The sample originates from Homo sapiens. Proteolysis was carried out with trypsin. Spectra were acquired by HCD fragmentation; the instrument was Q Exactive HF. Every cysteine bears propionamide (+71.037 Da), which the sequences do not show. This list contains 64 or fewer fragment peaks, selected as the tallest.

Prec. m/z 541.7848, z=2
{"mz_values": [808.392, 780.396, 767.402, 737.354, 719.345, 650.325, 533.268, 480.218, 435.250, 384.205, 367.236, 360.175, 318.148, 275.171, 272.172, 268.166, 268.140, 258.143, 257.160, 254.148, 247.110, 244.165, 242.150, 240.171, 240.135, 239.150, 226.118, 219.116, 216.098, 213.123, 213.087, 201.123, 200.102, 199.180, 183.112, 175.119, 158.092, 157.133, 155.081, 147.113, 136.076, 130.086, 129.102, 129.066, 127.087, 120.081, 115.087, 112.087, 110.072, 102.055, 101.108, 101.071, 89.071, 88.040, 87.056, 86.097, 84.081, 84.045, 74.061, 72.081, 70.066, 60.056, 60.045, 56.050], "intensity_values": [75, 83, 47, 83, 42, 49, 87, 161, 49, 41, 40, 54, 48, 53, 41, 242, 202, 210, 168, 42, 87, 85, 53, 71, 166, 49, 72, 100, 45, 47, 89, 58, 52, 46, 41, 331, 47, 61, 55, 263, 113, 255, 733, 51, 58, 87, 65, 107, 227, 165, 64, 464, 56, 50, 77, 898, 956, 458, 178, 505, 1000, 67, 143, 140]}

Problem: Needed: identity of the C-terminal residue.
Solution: Lysine, written K.

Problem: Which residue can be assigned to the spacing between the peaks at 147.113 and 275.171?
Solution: Measured gap 128.058 versus residue mass 128.059: a match to glutamine (Q).

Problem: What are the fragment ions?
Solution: 147.113 [y1+ +K] | 275.171 [y2+ +Q] | 268.140 [b2+ +[-17.0265]-QR] | 480.218 [b4+ +PD] | 650.325 [b6+ +LG] | 737.354 [b7+ +S] | 808.392 [b8+ +A] | 129.102 [y1-H2O+] | 130.086 [y1-NH3+] | 257.160 [y2-H2O+] | 258.143 [y2-NH3+] | 719.345 [b7-H2O+] | 360.175 [b7-H2O++] | 84.045 [a1+] | 780.396 [a8+] | 533.268 [prec-NH3++] | 216.098 [internal GSA] | 60.045 [S immonium] | 70.066 [P immonium] | 84.081 [K-NH3 immonium] | 86.097 [L/I immonium] | 88.040 [D immonium] | 101.071 [Q immonium] | 101.108 [K immonium] | 112.087 [R-NH3 immonium]

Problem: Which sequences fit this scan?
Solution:
1. [-17.0265]-QRPDLGSAQK (confident)

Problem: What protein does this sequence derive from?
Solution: DNA replication licensing factor MCM4 (MCM4, P33991), residues 114 to 123.

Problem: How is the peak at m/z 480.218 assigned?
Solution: Ion: b4+. m/z: 480.218. Corresponds to the first 4 residues (QRPD), charge 1+.